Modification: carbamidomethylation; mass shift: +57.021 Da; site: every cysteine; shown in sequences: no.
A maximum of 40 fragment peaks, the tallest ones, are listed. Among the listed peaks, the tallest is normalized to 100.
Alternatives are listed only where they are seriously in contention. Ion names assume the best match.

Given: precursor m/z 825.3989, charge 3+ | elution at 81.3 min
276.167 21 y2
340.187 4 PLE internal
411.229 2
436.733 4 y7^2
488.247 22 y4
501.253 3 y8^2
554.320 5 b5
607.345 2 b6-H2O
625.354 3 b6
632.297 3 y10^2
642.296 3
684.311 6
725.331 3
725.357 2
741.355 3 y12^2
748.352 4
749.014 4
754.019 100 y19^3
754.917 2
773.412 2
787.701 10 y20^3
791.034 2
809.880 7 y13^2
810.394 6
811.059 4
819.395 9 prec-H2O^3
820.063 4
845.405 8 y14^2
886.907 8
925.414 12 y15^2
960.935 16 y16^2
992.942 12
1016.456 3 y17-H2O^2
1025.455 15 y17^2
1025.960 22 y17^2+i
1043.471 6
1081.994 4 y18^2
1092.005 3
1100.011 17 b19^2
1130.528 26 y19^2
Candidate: LTPLEACAHAFFDELRDPDTR [99%]
Modifications: only the fixed ones; Chemical formula: C108H164N30O35S; Error: +2.1 ppm; Precursor neutral mass: 2473.175 Da; Residues the ladder does not order: A10-F11, F12-D13, L15-D17, P18-D19, T20-R21

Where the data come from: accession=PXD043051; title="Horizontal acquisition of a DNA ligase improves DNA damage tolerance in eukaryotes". Species: Adineta vaga. Bdelloid rotifer Adineta vaga was exposed to X-ray radiation and its soluble proteome was compared with non-irradiated animals at several times after irradiation. The aim was to find proteins induced by ionizing radiation, such as a horizontally acquired DNA ligase. Recorded for this sample: material: whole animal soluble protein extract. enzyme=trypsin. The instrument used was timsTOF Pro.